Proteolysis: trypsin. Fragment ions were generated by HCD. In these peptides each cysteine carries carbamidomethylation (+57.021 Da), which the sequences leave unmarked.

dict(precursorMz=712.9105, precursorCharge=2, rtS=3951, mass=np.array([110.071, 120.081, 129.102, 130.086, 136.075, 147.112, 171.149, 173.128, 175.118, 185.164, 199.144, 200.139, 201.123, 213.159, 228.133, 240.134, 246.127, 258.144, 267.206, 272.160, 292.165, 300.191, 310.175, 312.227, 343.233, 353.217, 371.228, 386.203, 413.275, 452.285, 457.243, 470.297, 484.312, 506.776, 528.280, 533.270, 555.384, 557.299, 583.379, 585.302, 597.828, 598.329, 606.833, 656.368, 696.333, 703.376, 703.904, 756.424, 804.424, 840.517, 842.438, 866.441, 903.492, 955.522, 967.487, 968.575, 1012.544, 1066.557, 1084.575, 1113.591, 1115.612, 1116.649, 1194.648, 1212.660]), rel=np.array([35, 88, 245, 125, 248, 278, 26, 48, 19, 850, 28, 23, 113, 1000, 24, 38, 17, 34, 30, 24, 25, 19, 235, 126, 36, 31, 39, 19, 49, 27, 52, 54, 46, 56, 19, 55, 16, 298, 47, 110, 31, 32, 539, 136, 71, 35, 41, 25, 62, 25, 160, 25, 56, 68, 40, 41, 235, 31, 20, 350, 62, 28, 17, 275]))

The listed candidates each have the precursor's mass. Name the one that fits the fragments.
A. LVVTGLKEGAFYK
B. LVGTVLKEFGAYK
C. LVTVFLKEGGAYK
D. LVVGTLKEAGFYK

LVVTGLKEGAFYK, choice A. Series b and y, matched ions: 21 for A, 13 for B, 9 for C and 17 for D.

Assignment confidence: 0.99
Assignments: 120.081 = imm(F) | 129.102 = y1-H2O | 130.086 = y1-NH3 | 136.075 = imm(Y) | 147.112 = y1 | 171.149 = internal-VV-CO | 173.128 = internal-VT-CO | 185.164 = a2 | 199.144 = internal-VV | 201.123 = internal-VT | 213.159 = b2 | 240.134 = internal-KE-H2O | 258.144 = internal-KE | 272.160 = internal-TGL | 292.165 = y2-H2O | 300.191 = internal-VVT | 310.175 = y2 | 312.227 = b3 | 353.217 = internal-LKE-H2O | 371.228 = internal-LKE | 386.203 = internal-KEGA | 413.275 = b4 | 452.285 = b5-H2O | 457.243 = y3 | 470.297 = b5 | 506.776 = y9++ | 528.280 = y4 | 555.384 = a6 | 557.299 = y10++ | 583.379 = b6 | 585.302 = y5 | 597.828 = y11-H2O++ | 598.329 = y11-H2O++ 13C | 606.833 = y11++ | 656.368 = y12++ | 696.333 = y6-H2O | 703.904 = precursor-H2O++ | 840.517 = b8 | 842.438 = y7 | 955.522 = y8 | 968.575 = b10 | 1012.544 = y9 | 1113.591 = y10 | 1194.648 = y11-H2O | 1212.660 = y11